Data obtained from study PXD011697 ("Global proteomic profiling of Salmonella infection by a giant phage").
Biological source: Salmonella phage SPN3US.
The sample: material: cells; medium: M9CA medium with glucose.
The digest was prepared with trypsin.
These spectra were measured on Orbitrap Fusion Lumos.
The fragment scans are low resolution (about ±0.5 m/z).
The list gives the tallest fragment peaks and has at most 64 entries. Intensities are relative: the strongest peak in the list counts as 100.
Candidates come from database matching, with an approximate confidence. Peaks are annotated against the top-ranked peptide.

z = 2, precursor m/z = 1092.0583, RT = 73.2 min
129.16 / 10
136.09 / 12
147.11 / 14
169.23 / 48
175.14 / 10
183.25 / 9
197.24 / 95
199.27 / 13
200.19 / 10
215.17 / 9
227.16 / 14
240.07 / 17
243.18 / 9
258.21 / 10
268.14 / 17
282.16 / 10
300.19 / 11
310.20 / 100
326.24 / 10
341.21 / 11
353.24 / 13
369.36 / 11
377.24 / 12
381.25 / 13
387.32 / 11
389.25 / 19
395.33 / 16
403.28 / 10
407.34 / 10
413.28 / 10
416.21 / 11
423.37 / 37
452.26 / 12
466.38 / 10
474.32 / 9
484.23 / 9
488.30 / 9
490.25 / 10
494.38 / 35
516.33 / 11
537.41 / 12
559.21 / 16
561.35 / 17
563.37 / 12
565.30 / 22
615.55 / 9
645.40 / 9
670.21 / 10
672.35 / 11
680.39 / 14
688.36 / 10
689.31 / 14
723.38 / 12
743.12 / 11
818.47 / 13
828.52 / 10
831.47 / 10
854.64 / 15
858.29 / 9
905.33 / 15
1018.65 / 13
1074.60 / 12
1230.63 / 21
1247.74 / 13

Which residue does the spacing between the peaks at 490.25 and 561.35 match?
Observed 71.10, residue mass 71.04, matched to alanine (A).

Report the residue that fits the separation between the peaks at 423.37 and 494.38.
Between the peaks lies a gap of 71.01, matching alanine (A), for which the residue mass is 71.04.

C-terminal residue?
Lysine (K)

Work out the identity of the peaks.
y1 +K = 147.11, y3 +TE = 377.24, y4 +L = 490.25, y5 +A = 561.35, y6 +Q = 689.31, y7 +E = 818.47, y8 +S = 905.33, y9 +L = 1018.65, y11 +PD = 1230.63, b2 +PV = 197.24, b3 +I = 310.20, b4 +L = 423.37, b5 +A = 494.38, b6 +A = 565.30, b7 +D = 680.39, y1-H2O = 129.16, y6-NH3 = 672.35, a2 = 169.23, a3 = 282.16, a4 = 395.33, a5 = 466.38, a6 = 537.41

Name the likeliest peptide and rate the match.
1) PVILAADGSEPDLSEQALTEK, 99%

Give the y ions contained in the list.
y1, y3, y4, y5, y6, y7, y8, y9 and y11.

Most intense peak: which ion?
Peak at m/z 310.20, assigned b3: the first 3 residues (PVI), charge 1+.

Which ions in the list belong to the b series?
b2, b3, b4, b5, b6 and b7.

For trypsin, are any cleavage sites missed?
Count: 0.